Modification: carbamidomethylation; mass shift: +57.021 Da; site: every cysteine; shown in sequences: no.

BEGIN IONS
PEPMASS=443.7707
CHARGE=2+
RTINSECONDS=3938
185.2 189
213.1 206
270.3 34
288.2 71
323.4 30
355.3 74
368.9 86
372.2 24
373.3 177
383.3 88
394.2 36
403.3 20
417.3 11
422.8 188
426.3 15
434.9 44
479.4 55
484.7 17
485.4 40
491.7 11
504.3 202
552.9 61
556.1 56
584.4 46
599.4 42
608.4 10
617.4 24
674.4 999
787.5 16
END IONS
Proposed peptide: VIGITDLR [confident, 99%]
PTMs: none | Bonds covered: 6 of 7 | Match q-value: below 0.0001 | Taxon: Staphylococcus aureus | Observed mass: 885.527 Da
Ion assignments: 185.2: a2; 213.1: b2; 288.2: y2; 355.3: a4; 383.3: b4; 394.2: y7^2+; 403.3: y3; 434.9: parent-H2O^2+; 504.3: y4; 617.4: y5; 674.4: y6

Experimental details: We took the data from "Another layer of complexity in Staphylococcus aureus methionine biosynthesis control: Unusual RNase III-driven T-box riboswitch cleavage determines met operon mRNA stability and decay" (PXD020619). Sample: Staphylococcus aureus subsp. aureus str. Newman. Sample conditions: strain: Newman; material: cells; medium: chemically defined medium without methionine; treatment: methionine addition after methionine deprivation; dose: 10 mM methionine; time: 240 min after methionine addition; method: Orbitrap Elite, label-free. Enzymatic digestion was performed using trypsin. Fragment ions were generated by CID. Fragment m/z values are accurate only to about 0.5.